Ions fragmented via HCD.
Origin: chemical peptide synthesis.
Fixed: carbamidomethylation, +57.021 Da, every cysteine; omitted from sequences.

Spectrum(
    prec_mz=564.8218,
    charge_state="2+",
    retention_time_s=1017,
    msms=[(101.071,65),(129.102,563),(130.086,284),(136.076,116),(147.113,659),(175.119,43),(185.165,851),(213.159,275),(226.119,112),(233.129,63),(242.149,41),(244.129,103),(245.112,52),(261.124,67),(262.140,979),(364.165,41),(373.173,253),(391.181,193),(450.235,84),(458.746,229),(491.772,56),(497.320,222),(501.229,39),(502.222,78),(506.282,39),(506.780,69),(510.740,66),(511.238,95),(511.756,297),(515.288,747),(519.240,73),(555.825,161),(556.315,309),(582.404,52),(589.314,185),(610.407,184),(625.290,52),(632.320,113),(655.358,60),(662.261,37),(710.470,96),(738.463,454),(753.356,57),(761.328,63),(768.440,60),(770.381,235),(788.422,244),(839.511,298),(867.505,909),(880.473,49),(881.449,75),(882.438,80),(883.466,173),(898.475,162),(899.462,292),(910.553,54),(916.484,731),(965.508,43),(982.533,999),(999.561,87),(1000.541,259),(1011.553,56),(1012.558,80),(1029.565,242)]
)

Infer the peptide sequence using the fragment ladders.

A precursor at m/z 564.8218 with charge 2+ means a neutral mass of 1127.629 Da.

y ladder, read from the C-terminal end, beginning with water plus a proton (19.018):
y1 147.113: +128.095 = K
y2 262.140: +115.027 = D
y3 391.181: +129.041 = E
y4 519.240: +128.059 = Q
y5 632.320: +113.080 = L/I
y6 788.422: +156.102 = R
y7 916.484: +128.062 = Q
y8 1029.565: +113.081 = L/I
End of the y ladder to MH+: 99.07 = V

b ladder from the N-terminus, baseline proton = 1.007:
b2 213.159: +212.152 = possibly L/I + V (order not shown)
b4 497.320: +284.161 = possibly Q + R (order not shown)
b5 610.407: +113.087 = L/I
b6 738.463: +128.056 = Q
b7 867.505: +129.042 = E
b8 982.533: +115.028 = D
Going from the last b ion to the whole peptide (MH+ minus water): 128.09 = K

The peptide matched here is VLQRLQEDK; its mass is calculated as 1127.630 Da. Note that the steps do not separate L from I.

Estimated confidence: very high, 99%
Fragment assignments: immonium Q 101.071, y1-H2O+ 129.102, y1-NH3+ 130.086, y1+ 147.113, a2+ 185.165, b2+ 213.159, internal LQ 242.149, y2-H2O+ 244.129, y2-NH3+ 245.112, y2+ 262.140, y3-H2O+ 373.173, y3+ 391.181, y7-NH3++ 450.235, y7++ 458.746, b8++ 491.772, b4+ 497.320, y4-H2O+ 501.229, y8-H2O++ 506.282, y8-NH3++ 506.780, y8++ 515.288, y4+ 519.240, parent-NH3++ 556.315, b5+ 610.407, y5+ 632.320, a6+ 710.470, b6+ 738.463, y6+ 788.422, a7+ 839.511, b7+ 867.505, y7-H2O+ 898.475, y7-NH3+ 899.462, y7+ 916.484, b8-NH3+ 965.508, b8+ 982.533, y8-H2O+ 1011.553, y8+ 1029.565